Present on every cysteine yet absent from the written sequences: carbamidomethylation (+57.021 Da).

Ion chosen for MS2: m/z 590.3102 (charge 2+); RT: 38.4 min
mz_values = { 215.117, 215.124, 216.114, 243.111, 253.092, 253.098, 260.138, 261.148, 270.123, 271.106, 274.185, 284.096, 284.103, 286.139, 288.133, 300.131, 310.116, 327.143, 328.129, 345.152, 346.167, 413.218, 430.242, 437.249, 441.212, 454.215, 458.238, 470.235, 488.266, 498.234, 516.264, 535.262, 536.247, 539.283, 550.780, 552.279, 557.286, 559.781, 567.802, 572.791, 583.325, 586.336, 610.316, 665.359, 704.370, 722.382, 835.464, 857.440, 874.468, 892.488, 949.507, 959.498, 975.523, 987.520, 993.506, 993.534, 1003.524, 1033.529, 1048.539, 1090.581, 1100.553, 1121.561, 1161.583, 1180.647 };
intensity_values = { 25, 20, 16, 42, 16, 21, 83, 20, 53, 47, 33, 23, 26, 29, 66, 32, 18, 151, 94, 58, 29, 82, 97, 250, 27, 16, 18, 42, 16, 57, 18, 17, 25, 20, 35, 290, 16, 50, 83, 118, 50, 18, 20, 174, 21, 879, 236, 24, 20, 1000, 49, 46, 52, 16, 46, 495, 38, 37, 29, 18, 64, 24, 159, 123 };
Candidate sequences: {"WTGLGLDYVR": "very high, 99%"}
Monoisotopic mass: 1178.6084 Da | Precursor mass error: -2.2 ppm | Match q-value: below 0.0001 | Species: Caulobacter vibrioides | Measured neutral mass: 1178.606 Da
Peaks accounted for: y2 (274.185) | y3 (437.249) | y4 (552.279) | y5 (665.359) | y6 (722.382) | y7 (835.464) | y8 (892.488) | y9 (993.534) | b2 (288.133) | b3 (345.152) | b4 (458.238) | y6-H2O (704.370) | y8-H2O (874.468) | y9-H2O (975.523) | y9-H2O^2 (488.266) | b2-H2O (270.123) | b3-H2O (327.143) | a2 (260.138) | a4 (430.242) | internal GLD (286.139)

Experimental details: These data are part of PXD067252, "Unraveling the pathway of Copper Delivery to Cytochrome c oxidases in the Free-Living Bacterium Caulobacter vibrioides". Species sampled: Caulobacter vibrioides NA1000. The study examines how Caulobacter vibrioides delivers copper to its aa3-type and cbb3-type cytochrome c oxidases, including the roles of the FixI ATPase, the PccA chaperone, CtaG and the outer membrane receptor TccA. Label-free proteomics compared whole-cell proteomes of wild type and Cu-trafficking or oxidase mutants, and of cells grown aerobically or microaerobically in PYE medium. Conditions of this sample: strain: NA1000; material: whole cells. Cleavage enzyme: trypsin. Source instrument: timsTOF Pro.